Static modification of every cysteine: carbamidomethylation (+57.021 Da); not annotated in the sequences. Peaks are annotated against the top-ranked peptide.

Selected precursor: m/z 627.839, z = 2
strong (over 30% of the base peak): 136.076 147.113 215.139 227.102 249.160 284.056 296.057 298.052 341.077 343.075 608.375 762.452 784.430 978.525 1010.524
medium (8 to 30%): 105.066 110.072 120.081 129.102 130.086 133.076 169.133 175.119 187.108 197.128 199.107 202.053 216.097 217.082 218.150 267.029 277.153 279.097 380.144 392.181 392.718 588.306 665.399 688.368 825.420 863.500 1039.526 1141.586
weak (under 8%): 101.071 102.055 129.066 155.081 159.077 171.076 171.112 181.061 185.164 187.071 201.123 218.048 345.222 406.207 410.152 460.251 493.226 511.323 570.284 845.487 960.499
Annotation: 147.11 y1 +K; 511.32 y5; 608.38 y6 +P; 665.40 y7 +G; 762.45 y8 +P; 863.50 y9 +T; 978.53 y10 +D; 1141.59 y11 +Y; 277.15 b2 +IY; 392.18 b3 +D; 493.23 b4 +T; 129.10 y1-18; 130.09 y1-17; 845.49 y9-18; 249.16 a2; 380.14 internal YDT; 406.21 internal PGPPG; 136.08 immonium Y
Proposed peptides:
1) IYDTPGPPGPIK [99%]
Modified residues: none; Chemical formula: C59H91N13O17; Intensity explained: 39%; Protein's organism: Danio rerio; Measured neutral mass: 1253.663 Da; Order taken from the database: P8-I11

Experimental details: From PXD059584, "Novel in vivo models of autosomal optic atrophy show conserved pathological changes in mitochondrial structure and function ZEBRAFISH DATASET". In terms of species, the sample is from Danio rerio. The sample: material: larval heads. Digestion: trypsin. The mass spectrometer was Q Exactive. Fragments with a clear isotope pattern were recalculated as singly charged ions.